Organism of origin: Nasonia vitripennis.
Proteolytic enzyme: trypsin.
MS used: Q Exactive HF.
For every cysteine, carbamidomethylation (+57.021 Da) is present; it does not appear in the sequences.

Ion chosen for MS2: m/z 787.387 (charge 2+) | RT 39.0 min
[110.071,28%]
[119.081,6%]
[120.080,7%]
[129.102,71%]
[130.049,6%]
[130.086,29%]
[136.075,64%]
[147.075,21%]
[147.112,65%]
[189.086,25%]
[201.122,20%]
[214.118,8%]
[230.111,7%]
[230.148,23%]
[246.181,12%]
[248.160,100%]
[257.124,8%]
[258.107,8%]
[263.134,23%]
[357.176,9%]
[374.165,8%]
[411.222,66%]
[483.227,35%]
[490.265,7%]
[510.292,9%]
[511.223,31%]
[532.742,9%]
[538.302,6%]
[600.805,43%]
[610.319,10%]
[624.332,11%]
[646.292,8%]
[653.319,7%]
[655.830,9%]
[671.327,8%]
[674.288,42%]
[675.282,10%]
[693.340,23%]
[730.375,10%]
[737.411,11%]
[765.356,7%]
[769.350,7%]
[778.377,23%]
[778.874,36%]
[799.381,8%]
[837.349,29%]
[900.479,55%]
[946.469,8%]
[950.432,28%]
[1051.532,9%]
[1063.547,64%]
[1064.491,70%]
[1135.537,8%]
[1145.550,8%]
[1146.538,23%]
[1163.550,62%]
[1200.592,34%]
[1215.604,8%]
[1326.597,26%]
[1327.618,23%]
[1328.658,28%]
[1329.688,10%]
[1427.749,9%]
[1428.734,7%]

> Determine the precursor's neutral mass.
Neutral mass = 2 × (m/z − 1.00728) = 1572.759 Da.

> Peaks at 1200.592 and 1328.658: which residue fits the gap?
The interval measures 128.066 and matches glutamine (Q), residue mass 128.059.

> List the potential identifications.
STGQHYYLNVYTK [confident, 99%]

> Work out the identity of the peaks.
147.11  y1
248.16  y2
411.22  y3
510.29  y4
624.33  y5
737.41  y6
900.48  y7
1063.55  y8
1200.59  y9
600.81  y9++
1328.66  y10
693.34  y11++
189.09  b2
374.17  b4
511.22  b5
674.29  b6
837.35  b7
950.43  b8
532.74  b9++
1163.55  b10
1326.60  b11
129.10  y1-H2O
130.09  y1-NH3
230.15  y2-H2O
655.83  y10-H2O++
483.23  a5
646.29  a6
778.38  prec-H2O++
778.87  prec-NH3++
214.12  internal-NV
490.27  internal-YLNV
110.07  imm(H)
136.08  imm(Y)

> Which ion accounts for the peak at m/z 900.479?
The ion y7 accounts for m/z 900.479: the last 7 residues (YLNVYTK), charge 1+.